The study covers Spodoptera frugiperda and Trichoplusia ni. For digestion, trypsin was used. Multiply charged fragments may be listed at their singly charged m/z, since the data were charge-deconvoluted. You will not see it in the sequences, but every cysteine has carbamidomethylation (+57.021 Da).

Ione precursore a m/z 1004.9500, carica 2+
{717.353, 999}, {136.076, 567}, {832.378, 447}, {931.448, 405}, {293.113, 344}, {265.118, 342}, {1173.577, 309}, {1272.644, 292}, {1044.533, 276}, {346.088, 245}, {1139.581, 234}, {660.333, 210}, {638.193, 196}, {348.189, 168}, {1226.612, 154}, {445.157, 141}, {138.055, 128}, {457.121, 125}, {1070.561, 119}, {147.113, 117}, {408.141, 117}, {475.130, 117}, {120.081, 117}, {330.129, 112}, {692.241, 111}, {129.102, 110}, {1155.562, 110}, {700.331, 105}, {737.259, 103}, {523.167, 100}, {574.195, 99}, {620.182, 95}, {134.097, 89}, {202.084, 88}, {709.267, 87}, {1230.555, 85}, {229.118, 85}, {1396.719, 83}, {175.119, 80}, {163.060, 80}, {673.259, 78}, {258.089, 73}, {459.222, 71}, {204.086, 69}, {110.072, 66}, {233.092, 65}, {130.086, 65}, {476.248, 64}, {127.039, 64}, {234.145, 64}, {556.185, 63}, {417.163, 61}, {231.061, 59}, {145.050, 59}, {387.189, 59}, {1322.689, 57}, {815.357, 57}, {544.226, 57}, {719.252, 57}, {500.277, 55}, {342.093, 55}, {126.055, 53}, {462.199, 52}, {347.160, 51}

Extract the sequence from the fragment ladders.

The precursor, m/z 1004.9500 with charge state 2+, has neutral mass 2007.885 Da.

y series, read from the C-terminus, beginning at water plus a proton (19.018):
y1 147.113: +128.095 = K
y2 234.145: +87.032 = S
y3 348.189: +114.044 = N
y4 476.248: +128.059 = Q
y6 660.333: +184.085 = a mass that would fit P + S
y7 717.353: +57.020 = G
y8 832.378: +115.025 = tentatively D
y9 931.448: +99.070 = V
y10 1044.533: +113.085 = L/I
y11 1173.577: +129.044 = E
y12 1272.644: +99.067 = V
Delta (MH+ - last y): 736.25 = residues not identified by this step

b ladder from the N-terminus, baseline proton = 1.007:
b2 293.113: +292.106 = a mass that would fit E + Y
b3 408.141: +115.028 = D
b4 523.167: +115.026 = D
b5 638.193: +115.026 = D
b6 737.259: +99.066 = V

Partial sequence: {292.106}DDDVVELV{115.025}G{184.085}QNSK. Read L as L or I.

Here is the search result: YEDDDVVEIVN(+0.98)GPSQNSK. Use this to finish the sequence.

YE accounts for the 292.106 gap (calc. 292.106).
N(+0.98) accounts for the 115.025 gap (calc. 115.027).
PS accounts for the 184.085 gap (calc. 184.085).
Whole peptide: calculated 2007.891 Da, measured 2007.885.

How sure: very strong
Fragment ions:
  129.102 y1-H2O
  130.086 y1-NH3
  136.076 imm. Y
  147.113 y1
  202.084 int NS
  229.118 int VE
  231.061 int DD
  234.145 y2
  265.118 a2
  293.113 b2
  330.129 int DDV
  346.088 int DDD
  348.189 y3
  408.141 b3
  445.157 int DDDV
  459.222 y4-NH3
  475.130 int EDDD
  476.248 y4
  523.167 b4
  620.182 b5-H2O
  638.193 b5
  660.333 y6
  700.331 y7-NH3
  709.267 a6
  717.353 y7
  719.252 b6-H2O
  737.259 b6
  815.357 y8-NH3
  832.378 y8
  931.448 y9
  1044.533 y10
  1155.562 y11-H2O
  1173.577 y11
  1272.644 y12